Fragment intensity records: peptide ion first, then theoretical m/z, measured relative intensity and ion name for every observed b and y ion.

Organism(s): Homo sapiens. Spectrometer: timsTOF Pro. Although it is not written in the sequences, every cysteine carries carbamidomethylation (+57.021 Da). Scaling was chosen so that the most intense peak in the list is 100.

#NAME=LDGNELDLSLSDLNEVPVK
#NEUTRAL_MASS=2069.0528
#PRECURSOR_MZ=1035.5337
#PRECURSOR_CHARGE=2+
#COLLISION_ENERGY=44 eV
mass/charge,Abund,Ion
343.234,86,y3
442.302,46,y4
529.225,64,b5
571.345,71,y5
642.309,54,b6
685.388,67,y6
757.336,88,b7
798.472,100,y7
870.420,64,b8
913.499,26,y8
957.452,57,b9
1000.531,34,y9
1113.615,69,y10
1200.647,57,y11
1313.731,31,y12
1385.679,7,b13
1428.758,31,y13
1541.842,46,y14

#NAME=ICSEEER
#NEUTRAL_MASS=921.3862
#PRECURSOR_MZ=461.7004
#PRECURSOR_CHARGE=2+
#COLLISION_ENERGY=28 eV
mass/charge,Abund,Ion
304.162,39,y2
433.204,33,y3
562.247,35,y4
649.279,70,y5
809.309,100,y6

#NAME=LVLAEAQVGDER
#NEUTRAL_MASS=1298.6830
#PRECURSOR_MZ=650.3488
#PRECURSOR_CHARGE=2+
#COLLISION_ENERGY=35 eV
mass/charge,Abund,Ion
304.162,63,y2
326.244,73,b3
397.281,63,b4
419.188,46,y3
476.210,69,y4
526.324,35,b5
575.278,100,y5
703.337,51,y6
725.419,28,b7
774.374,54,y7
903.417,44,y8
974.454,46,y9
1087.538,59,y10
1186.606,40,y11

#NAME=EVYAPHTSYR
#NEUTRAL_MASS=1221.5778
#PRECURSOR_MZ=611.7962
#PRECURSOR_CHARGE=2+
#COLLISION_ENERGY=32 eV
mass/charge,Abund,Ion
463.219,60,b4
663.321,87,y5
697.330,79,b6
760.374,97,y6
831.411,100,y7

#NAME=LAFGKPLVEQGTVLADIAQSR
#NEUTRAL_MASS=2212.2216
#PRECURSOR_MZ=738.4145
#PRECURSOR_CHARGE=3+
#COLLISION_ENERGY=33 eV
mass/charge,Abund,Ion
262.151,39,y2
390.210,18,y3
461.247,58,y4
486.777,100,y9++
517.313,35,b5
542.313,56,b10++
570.824,57,b11++
574.331,67,y5
621.348,76,b12++
670.882,56,b13++
689.358,29,y6
760.395,50,y7
762.943,28,b15++
826.519,15,b8
848.965,36,y16++
873.479,50,y8
913.013,63,y17++
941.523,56,y18++
955.561,9,b9
972.547,23,y9
1083.620,33,b10
1130.616,27,y11
1241.689,35,b12
1340.757,32,b13

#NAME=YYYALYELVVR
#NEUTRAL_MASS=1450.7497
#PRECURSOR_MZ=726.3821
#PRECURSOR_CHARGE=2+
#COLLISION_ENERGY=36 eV
mass/charge,Abund,Ion
274.187,48,y2
327.134,47,b2
373.256,40,y3
486.340,35,y4
490.197,100,b3
561.234,42,b4
615.382,42,y5
674.318,47,b5
778.446,66,y6
891.530,42,y7
962.567,64,y8
1079.508,35,b8
1125.630,39,y9

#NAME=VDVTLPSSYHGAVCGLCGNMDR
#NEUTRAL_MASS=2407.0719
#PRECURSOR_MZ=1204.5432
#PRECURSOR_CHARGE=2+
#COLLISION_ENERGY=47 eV
mass/charge,Abund,Ion
415.219,100,b4
528.303,46,b5
592.251,45,y5
625.356,65,b6
752.281,89,y6
865.365,82,y7
922.387,44,y8
962.483,96,b9
1082.418,37,y9
1099.542,92,b10
1156.563,42,b11
1181.486,71,y10
1252.523,29,y11
1309.545,24,y12
1446.604,53,y13
1486.699,17,b14
1609.667,35,y14
1696.699,40,y15

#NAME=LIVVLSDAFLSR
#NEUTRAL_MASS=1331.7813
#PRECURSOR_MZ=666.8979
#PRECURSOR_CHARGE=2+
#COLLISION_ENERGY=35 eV
mass/charge,Abund,Ion
326.244,100,b3
425.312,61,b4
522.303,47,y4
593.341,55,y5
708.367,76,y6
795.400,64,y7
908.484,62,y8
1007.552,43,y9
1106.620,70,y10

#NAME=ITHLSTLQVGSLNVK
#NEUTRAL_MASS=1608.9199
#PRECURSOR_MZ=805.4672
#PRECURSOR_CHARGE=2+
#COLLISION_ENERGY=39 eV
mass/charge,Abund,Ion
352.198,75,b3
360.224,47,y3
465.282,37,b4
473.308,45,y4
552.314,29,b5
560.340,49,y5
617.362,100,y6
653.362,59,b6
716.430,55,y7
766.446,34,b7
844.489,39,y8
894.504,41,b8
957.573,39,y9
993.573,93,b9
1050.594,15,b10
1058.620,77,y10
1137.626,44,b11
1145.652,53,y11
1258.737,41,y12
1364.753,33,b13

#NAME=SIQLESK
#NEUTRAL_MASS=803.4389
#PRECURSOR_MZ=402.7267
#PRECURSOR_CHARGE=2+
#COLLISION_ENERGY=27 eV
mass/charge,Abund,Ion
234.145,31,y2
329.182,19,b3
363.187,61,y3
476.271,55,y4
604.330,100,y5
717.414,15,y6

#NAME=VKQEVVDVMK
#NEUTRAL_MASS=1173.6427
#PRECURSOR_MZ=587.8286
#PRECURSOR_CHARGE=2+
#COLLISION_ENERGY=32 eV
mass/charge,Abund,Ion
356.229,74,b3
377.222,100,y3
591.317,50,y5
690.385,47,y6
819.428,17,y7
947.487,31,y8
1075.582,29,y9

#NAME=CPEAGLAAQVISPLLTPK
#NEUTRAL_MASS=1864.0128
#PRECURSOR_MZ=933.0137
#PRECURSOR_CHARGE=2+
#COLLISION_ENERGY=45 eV
mass/charge,Abund,Ion
387.133,76,b3
458.170,100,b4
458.297,42,y4
628.276,34,b6
668.434,38,y6
699.313,35,b7
755.466,74,y7
770.350,49,b8
868.550,44,y8
898.409,6,b9
967.619,46,y9
997.477,32,b10
1095.677,19,y10
1110.561,6,b11
1166.714,31,y11
1197.593,13,b12
1237.751,5,y12
1407.857,44,y14
1478.894,23,y15
1607.937,6,y16

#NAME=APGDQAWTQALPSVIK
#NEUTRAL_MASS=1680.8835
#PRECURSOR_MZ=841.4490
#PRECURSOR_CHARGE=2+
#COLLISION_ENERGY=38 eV
mass/charge,Abund,Ion
260.197,67,y2
469.204,41,b5
540.241,84,b6
543.350,66,y5
656.434,70,y6
726.321,59,b7
727.471,30,y7
827.368,68,b8
855.530,100,y8
955.427,55,b9
956.578,35,y9
1026.464,26,b10
1139.548,61,b11
1142.657,54,y10